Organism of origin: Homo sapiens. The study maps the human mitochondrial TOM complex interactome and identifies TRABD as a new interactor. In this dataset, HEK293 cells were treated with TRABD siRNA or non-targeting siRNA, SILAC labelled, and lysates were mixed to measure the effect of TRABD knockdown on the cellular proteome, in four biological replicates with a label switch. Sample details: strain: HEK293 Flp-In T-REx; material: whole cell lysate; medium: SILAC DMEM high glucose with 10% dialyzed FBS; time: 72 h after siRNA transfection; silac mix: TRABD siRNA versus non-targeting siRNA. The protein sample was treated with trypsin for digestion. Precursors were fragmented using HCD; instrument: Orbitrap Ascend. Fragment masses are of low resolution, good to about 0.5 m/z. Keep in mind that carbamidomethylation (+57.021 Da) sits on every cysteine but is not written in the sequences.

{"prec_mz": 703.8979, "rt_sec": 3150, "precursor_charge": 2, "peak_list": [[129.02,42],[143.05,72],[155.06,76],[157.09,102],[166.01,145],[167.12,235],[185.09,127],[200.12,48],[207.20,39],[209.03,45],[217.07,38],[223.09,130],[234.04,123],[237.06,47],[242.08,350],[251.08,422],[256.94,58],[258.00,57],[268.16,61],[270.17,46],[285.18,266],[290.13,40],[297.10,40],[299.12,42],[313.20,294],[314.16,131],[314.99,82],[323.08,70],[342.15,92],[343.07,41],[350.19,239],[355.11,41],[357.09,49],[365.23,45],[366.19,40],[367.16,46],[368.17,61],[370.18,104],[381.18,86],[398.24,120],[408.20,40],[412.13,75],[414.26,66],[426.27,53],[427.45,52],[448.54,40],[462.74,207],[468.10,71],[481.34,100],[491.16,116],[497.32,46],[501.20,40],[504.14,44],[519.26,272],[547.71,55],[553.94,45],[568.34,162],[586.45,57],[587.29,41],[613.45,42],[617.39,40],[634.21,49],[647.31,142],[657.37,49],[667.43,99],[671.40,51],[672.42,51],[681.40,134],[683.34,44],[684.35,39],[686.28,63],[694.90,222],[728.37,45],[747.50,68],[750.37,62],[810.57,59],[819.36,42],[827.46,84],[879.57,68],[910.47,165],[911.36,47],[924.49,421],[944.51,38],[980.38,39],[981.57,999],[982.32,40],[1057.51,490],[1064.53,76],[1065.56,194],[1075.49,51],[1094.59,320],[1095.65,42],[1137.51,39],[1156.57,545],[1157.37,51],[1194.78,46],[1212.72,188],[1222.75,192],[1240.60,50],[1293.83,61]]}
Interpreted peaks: 155.06 is y1, 157.09 is a2, 167.12 is b2-H2O, 185.09 is b2, 242.08 is b3, 285.18 is a4, 313.20 is b4, 350.19 is y3-H2O, 368.17 is y3, 398.24 is a5, 408.20 is b5-H2O, 414.26 is y7 2+, 426.27 is b5, 462.74 is y8 2+, 481.34 is y4, 491.16 is y9 2+, 568.34 is y5, 647.31 is y13 2+, 667.43 is y6, 694.90 is precursor-H2O 2+, 827.46 is y7, 924.49 is y8, 981.57 is y9, 1094.59 is y10, 1095.65 is y10 iso1, 1222.75 is y12, 1293.83 is y13
Interpretation: IAGAIGPCVSLNVK[Label:13C(6)15N(2)] (near certain, 99%)
PTMs: a heavy SILAC label on K14; Precursor mass error: -2.1 ppm; Matched intensity: 46%; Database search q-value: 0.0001